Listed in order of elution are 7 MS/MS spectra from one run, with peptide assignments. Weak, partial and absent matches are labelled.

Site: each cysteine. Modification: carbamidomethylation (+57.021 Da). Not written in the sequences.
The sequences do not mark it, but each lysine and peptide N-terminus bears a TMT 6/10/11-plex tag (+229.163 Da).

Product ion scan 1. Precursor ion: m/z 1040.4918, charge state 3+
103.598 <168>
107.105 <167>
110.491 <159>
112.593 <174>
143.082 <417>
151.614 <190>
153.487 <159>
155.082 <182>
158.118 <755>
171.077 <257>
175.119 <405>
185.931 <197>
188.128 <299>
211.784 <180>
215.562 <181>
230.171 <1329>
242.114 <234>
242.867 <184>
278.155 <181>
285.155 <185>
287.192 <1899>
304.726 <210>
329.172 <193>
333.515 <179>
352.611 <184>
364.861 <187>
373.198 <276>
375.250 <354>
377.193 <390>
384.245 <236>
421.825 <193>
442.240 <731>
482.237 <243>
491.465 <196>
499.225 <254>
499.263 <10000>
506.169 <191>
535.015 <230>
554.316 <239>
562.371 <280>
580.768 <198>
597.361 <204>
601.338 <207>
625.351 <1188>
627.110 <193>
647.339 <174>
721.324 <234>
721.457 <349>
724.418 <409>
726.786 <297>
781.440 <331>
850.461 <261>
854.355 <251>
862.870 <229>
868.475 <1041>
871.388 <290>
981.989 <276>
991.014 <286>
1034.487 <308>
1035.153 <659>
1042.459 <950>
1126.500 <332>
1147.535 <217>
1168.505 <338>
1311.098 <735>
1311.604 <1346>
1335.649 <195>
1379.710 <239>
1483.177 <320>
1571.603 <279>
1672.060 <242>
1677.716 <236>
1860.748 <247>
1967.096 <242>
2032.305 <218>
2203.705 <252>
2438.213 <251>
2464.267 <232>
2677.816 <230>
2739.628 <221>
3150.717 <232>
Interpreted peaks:
- 175.119: y1
- 442.240: y4
- 499.263: y5
- 871.388: y9
- 1042.459: y11
- 721.324: y15^2+
- 1126.500: y24^2+
- 287.192: b1
- 384.245: b2
- 554.316: b4
- 625.351: b5
- 724.418: b6
- 781.440: b7
- 868.475: b8
- 1379.710: b14
- 981.989: b20^2+
- 1311.098: b27^2+
- 482.237: y5-NH3
- 850.461: b8-H2O
- 1034.487: prec-H2O^3+
- 143.082: P[+15.9949]G-CO internal
- 155.082: GP internal
- 171.077: P[+15.9949]G internal
- 242.114: P[+15.9949]GA internal
- 285.155: GAVG internal
- 230.171: intact tag
- 1311.604: b27^2+ M+1
Interpretation: GPP[+15.9949]GAVGSP[+15.9949]GVNGAP[+15.9949]GEAGRDGNP[+15.9949]GSDGPP[+15.9949]GR
Assignment confidence: less likely

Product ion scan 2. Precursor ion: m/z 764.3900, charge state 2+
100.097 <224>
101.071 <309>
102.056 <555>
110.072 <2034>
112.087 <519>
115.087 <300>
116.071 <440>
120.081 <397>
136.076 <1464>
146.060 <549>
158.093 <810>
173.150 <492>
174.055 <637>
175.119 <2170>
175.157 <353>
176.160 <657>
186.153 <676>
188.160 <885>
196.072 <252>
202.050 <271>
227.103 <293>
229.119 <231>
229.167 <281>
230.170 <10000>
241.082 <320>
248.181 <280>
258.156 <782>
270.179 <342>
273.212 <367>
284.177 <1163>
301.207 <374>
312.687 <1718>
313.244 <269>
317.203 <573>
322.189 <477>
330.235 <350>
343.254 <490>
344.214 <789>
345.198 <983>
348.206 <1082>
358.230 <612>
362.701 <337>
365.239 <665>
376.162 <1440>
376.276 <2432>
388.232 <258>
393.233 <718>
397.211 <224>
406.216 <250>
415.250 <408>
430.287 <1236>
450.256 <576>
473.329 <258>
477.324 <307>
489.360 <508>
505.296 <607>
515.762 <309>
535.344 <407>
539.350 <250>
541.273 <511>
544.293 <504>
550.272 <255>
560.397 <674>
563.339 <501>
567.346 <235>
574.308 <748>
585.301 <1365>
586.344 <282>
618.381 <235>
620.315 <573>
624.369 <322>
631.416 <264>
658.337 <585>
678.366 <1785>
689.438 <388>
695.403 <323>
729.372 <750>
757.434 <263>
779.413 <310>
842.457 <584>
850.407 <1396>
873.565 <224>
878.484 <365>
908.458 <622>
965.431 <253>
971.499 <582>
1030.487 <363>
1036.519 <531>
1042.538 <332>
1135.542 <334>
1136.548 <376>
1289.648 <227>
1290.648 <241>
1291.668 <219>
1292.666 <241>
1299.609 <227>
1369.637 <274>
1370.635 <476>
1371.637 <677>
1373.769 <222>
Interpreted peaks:
- 175.119: y1
- 620.315: y4
- 850.407: y6
- 965.431: y7
- 1135.542: y9
- 393.233: b1
- 450.256: b2
- 563.339: b3
- 678.366: b4
- 779.413: b5
- 908.458: b6
- 1036.519: b7
- 158.093: y1-NH3
- 376.162: y2-NH3
- 365.239: a1
- 535.344: a3
- 101.071: immonium Q
- 102.056: immonium E
- 112.087: immonium R-NH3
- 136.076: immonium Y
- 230.170: intact tag
- 1136.548: y9 M+1
Interpretation: YGLDTEQVW[+31.9898]R
Assignment confidence: highly likely
Calculated monoisotopic mass: 1526.7568 Da; Protein: GATOR2 complex protein MIOS (Mios, Q8VE19); Position in protein: 402-411

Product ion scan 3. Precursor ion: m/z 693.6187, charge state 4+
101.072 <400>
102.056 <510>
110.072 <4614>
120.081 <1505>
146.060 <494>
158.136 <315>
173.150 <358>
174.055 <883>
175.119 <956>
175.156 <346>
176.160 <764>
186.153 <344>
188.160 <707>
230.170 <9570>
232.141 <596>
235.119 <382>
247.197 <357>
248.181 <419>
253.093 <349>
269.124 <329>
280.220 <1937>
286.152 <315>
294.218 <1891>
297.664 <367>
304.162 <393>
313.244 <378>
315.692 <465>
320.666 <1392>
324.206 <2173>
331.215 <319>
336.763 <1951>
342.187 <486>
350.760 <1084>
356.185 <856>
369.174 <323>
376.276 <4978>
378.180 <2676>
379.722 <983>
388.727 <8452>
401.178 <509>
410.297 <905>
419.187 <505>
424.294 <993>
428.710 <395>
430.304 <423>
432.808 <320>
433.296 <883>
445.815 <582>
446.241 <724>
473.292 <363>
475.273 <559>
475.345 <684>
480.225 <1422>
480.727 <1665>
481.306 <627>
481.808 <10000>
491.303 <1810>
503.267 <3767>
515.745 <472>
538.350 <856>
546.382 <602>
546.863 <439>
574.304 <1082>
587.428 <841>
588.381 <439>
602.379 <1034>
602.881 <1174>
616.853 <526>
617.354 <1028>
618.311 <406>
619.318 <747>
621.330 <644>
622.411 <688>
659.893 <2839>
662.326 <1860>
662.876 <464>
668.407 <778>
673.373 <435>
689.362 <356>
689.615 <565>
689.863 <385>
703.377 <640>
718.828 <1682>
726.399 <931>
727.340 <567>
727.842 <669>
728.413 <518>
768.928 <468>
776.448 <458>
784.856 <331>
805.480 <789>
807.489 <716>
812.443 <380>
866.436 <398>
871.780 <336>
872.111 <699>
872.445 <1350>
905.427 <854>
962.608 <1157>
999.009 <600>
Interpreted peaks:
- 376.276: y1
- 491.303: y2
- 324.206: y3^2+
- 776.448: y4
- 388.727: y4^2+
- 446.241: y5^2+
- 618.311: y8^2+
- 727.340: y9^2+
- 784.856: y10^2+
- 905.427: y12^2+
- 587.428: b1
- 294.218: b1^2+
- 350.760: b2^2+
- 424.294: b3^2+
- 962.608: b4
- 481.808: b4^2+
- 538.350: b5^2+
- 602.379: b6^2+
- 659.893: b7^2+
- 768.928: b8^2+
- 812.443: b9^2+
- 473.292: y2-H2O
- 315.692: y3-NH3^2+
- 379.722: y4-H2O^2+
- 718.828: y9-NH3^2+
- 689.362: prec-NH3^4+
- 286.152: ER internal
- 401.178: DER internal
- 101.072: immonium Q
- 102.056: immonium E
- 120.081: immonium F
- 230.170: intact tag
- 602.881: b6^2+ M+1
- 689.615: prec-NH3^4+ M+1
- 689.863: prec-NH3^4+ M+2
- 727.842: y9^2+ M+1
Interpretation: KIFDLQDW[+31.9898]SQEDERDK
Assignment confidence: highly likely
Calculated monoisotopic mass: 2770.4382 Da; Protein: Succinate--CoA ligase [ADP-forming] subunit beta, mitochondrial (Sucla2, Q9Z2I9); Position in protein: 287-302

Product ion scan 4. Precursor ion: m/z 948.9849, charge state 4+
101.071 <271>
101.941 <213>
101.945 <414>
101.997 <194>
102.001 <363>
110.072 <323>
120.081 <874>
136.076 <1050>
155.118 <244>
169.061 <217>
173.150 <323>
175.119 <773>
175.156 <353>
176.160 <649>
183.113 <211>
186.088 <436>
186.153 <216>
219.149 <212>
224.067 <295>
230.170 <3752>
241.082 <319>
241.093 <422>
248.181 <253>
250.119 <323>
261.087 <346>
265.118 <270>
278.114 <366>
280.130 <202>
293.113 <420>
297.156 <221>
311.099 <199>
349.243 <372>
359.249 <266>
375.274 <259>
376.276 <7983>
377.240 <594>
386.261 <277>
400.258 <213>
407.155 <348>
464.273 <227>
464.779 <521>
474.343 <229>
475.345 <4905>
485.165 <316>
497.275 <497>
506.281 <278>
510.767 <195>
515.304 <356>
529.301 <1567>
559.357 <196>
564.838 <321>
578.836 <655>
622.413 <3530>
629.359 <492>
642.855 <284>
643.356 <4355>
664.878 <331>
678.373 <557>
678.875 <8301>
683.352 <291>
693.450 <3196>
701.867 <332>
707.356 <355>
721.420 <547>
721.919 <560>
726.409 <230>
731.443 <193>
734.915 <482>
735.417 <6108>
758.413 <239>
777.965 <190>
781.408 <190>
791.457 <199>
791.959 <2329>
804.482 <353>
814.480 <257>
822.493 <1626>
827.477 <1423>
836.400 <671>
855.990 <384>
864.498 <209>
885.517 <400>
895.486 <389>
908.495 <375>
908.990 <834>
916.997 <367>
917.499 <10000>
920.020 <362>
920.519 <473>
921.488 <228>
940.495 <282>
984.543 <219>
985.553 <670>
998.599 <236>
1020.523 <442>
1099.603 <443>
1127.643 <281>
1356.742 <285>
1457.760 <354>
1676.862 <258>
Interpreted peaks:
- 376.276: y1
- 475.345: y2
- 622.413: y3
- 693.450: y4
- 822.493: y5
- 985.553: y6
- 1099.603: y7
- 683.352: b7^2+
- 359.249: y1-NH3
- 804.482: y5-H2O
- 407.155: NYE internal
- 101.071: immonium Q
- 120.081: immonium F
- 136.076: immonium Y
- 230.170: intact tag
Interpretation: M[+31.9898]KEEEVEALLAGQEDSNGCINYEAFVK
Assignment confidence: less likely

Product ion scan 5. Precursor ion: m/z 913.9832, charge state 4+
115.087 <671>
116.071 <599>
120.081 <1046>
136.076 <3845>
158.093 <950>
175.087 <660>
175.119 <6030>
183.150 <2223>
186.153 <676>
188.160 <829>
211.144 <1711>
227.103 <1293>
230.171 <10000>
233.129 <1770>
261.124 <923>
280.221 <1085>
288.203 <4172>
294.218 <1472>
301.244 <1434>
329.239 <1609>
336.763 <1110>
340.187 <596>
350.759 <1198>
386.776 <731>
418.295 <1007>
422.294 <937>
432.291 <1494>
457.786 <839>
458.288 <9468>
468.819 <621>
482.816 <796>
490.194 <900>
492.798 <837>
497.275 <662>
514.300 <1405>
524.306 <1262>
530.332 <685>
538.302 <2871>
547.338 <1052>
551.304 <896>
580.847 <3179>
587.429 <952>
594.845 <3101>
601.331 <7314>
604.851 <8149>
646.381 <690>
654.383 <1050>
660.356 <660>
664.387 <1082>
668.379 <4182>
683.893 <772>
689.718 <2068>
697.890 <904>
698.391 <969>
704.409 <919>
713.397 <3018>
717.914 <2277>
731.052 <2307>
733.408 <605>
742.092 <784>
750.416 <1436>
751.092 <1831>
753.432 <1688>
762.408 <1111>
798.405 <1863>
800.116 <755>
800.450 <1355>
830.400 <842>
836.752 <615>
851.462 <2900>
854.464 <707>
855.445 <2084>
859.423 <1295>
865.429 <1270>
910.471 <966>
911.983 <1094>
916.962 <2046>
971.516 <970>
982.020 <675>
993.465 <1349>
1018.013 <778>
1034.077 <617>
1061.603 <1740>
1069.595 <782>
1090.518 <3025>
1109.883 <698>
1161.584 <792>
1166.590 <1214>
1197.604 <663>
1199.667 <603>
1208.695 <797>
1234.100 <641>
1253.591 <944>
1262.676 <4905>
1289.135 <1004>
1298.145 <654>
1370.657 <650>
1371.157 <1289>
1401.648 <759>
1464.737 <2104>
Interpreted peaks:
- 175.119: y1
- 288.203: y2
- 514.300: y4
- 601.331: y5
- 830.400: y7
- 993.465: y8
- 1090.518: y9
- 1253.591: y10
- 971.516: y14^2+
- 587.429: b1
- 294.218: b1^2+
- 350.759: b2^2+
- 432.291: b3^2+
- 482.816: b4^2+
- 547.338: b5^2+
- 1208.695: b6
- 604.851: b6^2+
- 697.890: b7^2+
- 762.408: b8^2+
- 855.445: b10^2+
- 1034.077: b11^2+
- 689.718: b11^3+
- 1069.595: b12^2+
- 713.397: b12^3+
- 751.092: b13^3+
- 1199.667: b14^2+
- 800.116: b14^3+
- 854.464: b15^3+
- 158.093: y1-NH3
- 497.275: y4-NH3
- 340.187: PEL internal
- 490.194: PYND internal
- 120.081: immonium F
- 136.076: immonium Y
- 230.171: intact tag
- 698.391: b7^2+ M+1
- 800.450: b14^3+ M+1
Interpretation: KLYTEDWEADKALFYPYNDSPELR with an M+2 precursor
Assignment confidence: almost certain
Calculated monoisotopic mass: 3649.8913 Da

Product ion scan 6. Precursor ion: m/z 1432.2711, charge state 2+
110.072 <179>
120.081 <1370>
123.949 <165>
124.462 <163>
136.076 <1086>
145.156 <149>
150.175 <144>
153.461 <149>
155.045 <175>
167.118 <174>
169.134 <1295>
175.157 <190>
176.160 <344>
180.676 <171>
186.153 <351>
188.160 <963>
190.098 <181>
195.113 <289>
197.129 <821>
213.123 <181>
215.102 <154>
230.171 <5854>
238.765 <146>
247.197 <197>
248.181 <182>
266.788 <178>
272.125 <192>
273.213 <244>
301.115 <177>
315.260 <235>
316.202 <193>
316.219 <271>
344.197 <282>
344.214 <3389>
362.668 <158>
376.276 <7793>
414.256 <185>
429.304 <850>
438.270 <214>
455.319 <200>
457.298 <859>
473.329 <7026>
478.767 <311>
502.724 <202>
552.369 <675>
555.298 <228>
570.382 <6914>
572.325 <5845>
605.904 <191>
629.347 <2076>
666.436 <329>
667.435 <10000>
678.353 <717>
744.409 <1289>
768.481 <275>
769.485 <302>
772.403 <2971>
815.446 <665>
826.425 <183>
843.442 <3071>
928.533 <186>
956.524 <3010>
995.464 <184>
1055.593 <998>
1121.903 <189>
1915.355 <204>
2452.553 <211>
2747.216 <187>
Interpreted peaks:
- 376.276: y1
- 473.329: y2
- 570.382: y3
- 667.435: y4
- 768.481: y5
- 344.214: b1
- 457.298: b2
- 572.325: b3
- 629.347: b4
- 772.403: b5
- 843.442: b6
- 956.524: b7
- 1055.593: b8
- 455.319: y2-H2O
- 552.369: y3-H2O
- 555.298: b3-NH3
- 316.219: a1
- 429.304: a2
- 744.409: a5
- 815.446: a6
- 928.533: a7
- 167.118: PP-CO internal
- 169.134: PV-CO internal
- 195.113: PP internal
- 197.129: PV internal
- 215.102: E[+14.0157]A internal
- 272.125: GE[+14.0157]A internal
- 301.115: GNE internal
- 344.197: PVF internal
- 120.081: immonium F
- 136.076: immonium Y
- 230.171: intact tag
Interpretation: NIDGE[+14.0157]ALVGNESFYPVFTPPPK
Assignment confidence: highly likely
Calculated monoisotopic mass: 2862.5209 Da; Protein: AMP deaminase 1 (Ampd1, Q3V1D3); Position in protein: 166-187

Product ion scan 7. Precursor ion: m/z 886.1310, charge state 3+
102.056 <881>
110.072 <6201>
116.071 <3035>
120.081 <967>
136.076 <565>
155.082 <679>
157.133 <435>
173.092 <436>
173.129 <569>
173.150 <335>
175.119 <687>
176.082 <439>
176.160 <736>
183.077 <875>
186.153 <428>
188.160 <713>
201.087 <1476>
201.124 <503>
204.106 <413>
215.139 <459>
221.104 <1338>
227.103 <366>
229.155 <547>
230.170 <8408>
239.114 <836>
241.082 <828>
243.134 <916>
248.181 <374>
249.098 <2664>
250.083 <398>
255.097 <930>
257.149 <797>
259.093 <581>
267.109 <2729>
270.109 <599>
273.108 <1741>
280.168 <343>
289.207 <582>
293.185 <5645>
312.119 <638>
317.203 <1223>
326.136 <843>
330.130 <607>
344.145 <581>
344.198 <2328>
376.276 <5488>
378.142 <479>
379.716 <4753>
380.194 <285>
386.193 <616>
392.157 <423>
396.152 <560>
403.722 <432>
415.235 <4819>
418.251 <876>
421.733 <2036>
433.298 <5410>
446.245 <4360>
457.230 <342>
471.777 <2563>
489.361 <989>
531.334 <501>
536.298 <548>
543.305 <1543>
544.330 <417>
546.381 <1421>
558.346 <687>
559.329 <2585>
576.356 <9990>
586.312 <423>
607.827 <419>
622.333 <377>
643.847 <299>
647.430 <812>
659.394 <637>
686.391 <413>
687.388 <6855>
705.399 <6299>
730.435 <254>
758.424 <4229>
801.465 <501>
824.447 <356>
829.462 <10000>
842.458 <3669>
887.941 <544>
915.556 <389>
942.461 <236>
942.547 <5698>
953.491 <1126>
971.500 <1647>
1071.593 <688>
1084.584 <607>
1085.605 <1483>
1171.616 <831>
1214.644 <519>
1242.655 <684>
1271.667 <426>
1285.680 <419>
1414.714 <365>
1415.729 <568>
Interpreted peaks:
- 376.276: y1
- 433.298: y2
- 576.356: y3
- 705.399: y4
- 842.458: y5
- 421.733: y5^2+
- 971.500: y6
- 1084.584: y7
- 1171.616: y8
- 586.312: y8^2+
- 1242.655: y9
- 317.203: b1
- 446.245: b2
- 559.329: b3
- 687.388: b4
- 758.424: b5
- 829.462: b6
- 942.547: b7
- 1085.605: b8
- 1214.644: b9
- 1285.680: b10
- 558.346: y3-H2O
- 280.168: y3-NH3^2+
- 344.198: y4-H2O^2+
- 824.447: y5-H2O
- 953.491: y6-H2O
- 289.207: a1
- 418.251: a2
- 531.334: a3
- 659.394: a4
- 730.435: a5
- 801.465: a6
- 173.092: EA-CO internal
- 173.129: SL-CO internal
- 183.077: EA-H2O internal
- 201.087: EA internal
- 201.124: SL internal
- 215.139: EL-CO internal
- 229.155: LE[+14.0157]-CO internal
- 239.114: EH-CO internal
- 243.134: EL internal
- 249.098: EH-H2O internal
- 255.097: E[+14.0157]E-H2O internal
- 257.149: LE[+14.0157] internal
- 267.109: EH internal
- 273.108: E[+14.0157]E internal
- 312.119: EAE-H2O internal
- 326.136: E[+14.0157]EA-H2O internal
- 330.130: EAE internal
- 344.145: E[+14.0157]EA internal
- 378.142: EHE-H2O internal
- 380.194: LEH internal
- 386.193: LE[+14.0157]E internal
- 396.152: EHE internal
- 457.230: ALE[+14.0157]E internal
- 102.056: immonium E
- 110.072: immonium H
- 230.170: intact tag
Interpretation: SELQAALE[+14.0157]EAEASLEHEE[+14.0157]GK
Assignment confidence: more likely than not
Runners-up: SELQAALEE[+14.0157]AEASLEHEE[+14.0157]GK (less likely)
Same sequence; the site is what is uncertain.
Protein: Myosin-1 (Myh1, Q5SX40); Position in protein: 1545-1564

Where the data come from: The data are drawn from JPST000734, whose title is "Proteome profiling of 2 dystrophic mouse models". The sample comes from Mus musculus. Recorded for this sample: strain: C57BL/6 background; material: tibialis anterior muscle; health: mixed: healthy and Duchenne muscular dystrophy models; time: 16 weeks of age; multiplexed genotypes: wild type, mdx, mdx52 (3 mice each); fraction: IEF fraction 37. Protein digestion was performed with trypsin. Instrument: Q Exactive, HCD.